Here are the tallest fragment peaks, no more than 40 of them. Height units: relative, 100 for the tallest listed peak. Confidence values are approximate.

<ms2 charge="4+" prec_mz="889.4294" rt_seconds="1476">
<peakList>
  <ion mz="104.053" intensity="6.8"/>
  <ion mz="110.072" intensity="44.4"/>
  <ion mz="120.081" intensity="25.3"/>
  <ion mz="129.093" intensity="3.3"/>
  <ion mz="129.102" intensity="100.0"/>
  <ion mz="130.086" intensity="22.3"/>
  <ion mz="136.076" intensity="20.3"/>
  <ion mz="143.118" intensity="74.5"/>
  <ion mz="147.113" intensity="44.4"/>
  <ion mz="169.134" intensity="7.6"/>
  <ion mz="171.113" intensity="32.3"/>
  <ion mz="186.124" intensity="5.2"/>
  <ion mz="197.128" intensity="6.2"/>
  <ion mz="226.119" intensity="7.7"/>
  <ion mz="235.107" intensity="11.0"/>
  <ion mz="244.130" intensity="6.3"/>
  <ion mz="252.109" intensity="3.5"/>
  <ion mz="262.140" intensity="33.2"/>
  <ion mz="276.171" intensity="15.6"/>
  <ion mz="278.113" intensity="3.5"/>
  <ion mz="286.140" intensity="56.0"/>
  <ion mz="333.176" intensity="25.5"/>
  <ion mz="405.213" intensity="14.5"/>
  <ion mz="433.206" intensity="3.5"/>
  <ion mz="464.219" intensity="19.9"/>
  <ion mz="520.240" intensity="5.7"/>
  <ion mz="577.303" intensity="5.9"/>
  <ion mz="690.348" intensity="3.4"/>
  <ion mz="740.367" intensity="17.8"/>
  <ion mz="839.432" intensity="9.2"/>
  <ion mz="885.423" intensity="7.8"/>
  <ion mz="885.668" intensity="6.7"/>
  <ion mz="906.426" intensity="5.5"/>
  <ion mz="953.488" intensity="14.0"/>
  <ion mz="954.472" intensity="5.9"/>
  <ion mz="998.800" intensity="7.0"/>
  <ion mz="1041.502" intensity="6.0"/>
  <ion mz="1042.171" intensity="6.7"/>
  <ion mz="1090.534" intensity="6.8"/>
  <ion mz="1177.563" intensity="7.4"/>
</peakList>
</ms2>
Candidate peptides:
1. GIDFKEDGNILGHK(+57.02)LEYNYNSHNVYIMADK [35%]
2. GIDFKEDGNILGH(+57.02)KLEYNYNSHNVYIMADK [25%]
Observed mass: 3553.688 Da
Ions assigned (first sequence): 104.053: imm. M, 110.072: imm. H, 120.081: imm. F, 129.102: y1-H2O, 130.086: y1-NH3, 136.076: imm. Y, 143.118: a2, 147.113: y1, 171.113: b2, 244.130: y2-H2O, 252.109: internal HN, 262.140: y2, 276.171: internal FK, 278.113: internal YN, 286.140: b3, 333.176: y3, 405.213: a4, 433.206: b4, 464.219: y4, 520.240: internal DFKE, 577.303: y5, 690.348: b6, 740.367: y6, 839.432: y7, 953.488: y8, 998.800: y25+++, 1041.502: y26+++, 1090.534: y9, 1177.563: y10

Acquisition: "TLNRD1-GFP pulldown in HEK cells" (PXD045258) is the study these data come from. Taxonomy: Homo sapiens. The sample: strain: HEK293T; material: cell lysate; genotype: transient expression of GFP-TLNRD1; treatment: GFP-TLNRD1 bait; medium: DMEM with 10% fetal bovine serum; extract: GFP-Trap pulldown. The proteins had been digested by trypsin. Peptides were fragmented with HCD and the spectra were recorded on Orbitrap Fusion Lumos.